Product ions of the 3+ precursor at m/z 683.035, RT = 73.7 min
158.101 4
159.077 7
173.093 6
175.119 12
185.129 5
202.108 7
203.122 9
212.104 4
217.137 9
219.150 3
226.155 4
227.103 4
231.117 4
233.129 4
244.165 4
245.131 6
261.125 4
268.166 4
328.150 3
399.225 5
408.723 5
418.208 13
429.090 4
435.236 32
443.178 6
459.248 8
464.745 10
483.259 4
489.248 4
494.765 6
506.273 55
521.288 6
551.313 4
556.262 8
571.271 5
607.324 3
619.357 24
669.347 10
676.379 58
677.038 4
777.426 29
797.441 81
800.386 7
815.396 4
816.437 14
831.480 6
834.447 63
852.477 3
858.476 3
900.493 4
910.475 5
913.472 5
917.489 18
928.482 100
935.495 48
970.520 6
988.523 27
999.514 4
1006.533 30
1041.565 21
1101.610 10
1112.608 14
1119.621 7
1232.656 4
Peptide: KPETDLIMIATGTGIAPYR
Reliability: firm, 99%
Molecular formula: C91H151N23O28S
Calculated monoisotopic mass: 2046.0820 Da
Matched intensity: 90%
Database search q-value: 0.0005
Protein match: ferredoxin--NADP(+) reductase (Esi_0112_0005, D8LCX8)
Residues: 231-249
Observed mass: 2046.083 Da
Annotated peaks: 159.08 is TG internal | 173.09 is AT internal | 175.12 is y1 | 185.13 is IA internal | 217.14 is IM-CO internal | 226.16 is b2 | 227.10 is PE internal | 233.13 is PY-CO internal | 245.13 is IM internal | 261.13 is PY internal | 328.15 is PET internal | 399.23 is b7++ | 408.72 is y8-H2O++ | 418.21 is y3-NH3 | 435.24 is y3 | 443.18 is PETD internal | 459.25 is y9-H2O++ | 464.75 is b8++ | 489.25 is y4-NH3 | 494.77 is y10-H2O++ | 506.27 is y4 | 521.29 is b9++ | 551.31 is y11-H2O++ | 556.26 is PETDL internal | 571.27 is b5 | 607.32 is b11++ | 619.36 is y5 | 669.35 is PETDLI internal | 676.38 is y6 | 677.04 is precursor-H2O+++ | 777.43 is y7 | 797.44 is b7 | 816.44 is y8-H2O | 834.45 is y8 | 900.49 is a8 | 910.48 is b8-H2O | 917.49 is y9-H2O | 928.48 is b8 | 935.50 is y9 | 988.52 is y10-H2O | 1006.53 is y10 | 1041.57 is b9 | 1101.61 is y11-H2O | 1112.61 is b10 | 1119.62 is y11 | 1232.66 is y12-H2O

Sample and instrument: Origin (species): Ectocarpus siliculosus. Conditions of this sample: strain: Ec32; material: histones from isolated nuclei; extract: acid-extracted histones, SDS-PAGE gel band, protease digest. Cleaved with trypsin. These are HCD spectra acquired on Q Exactive HF-X.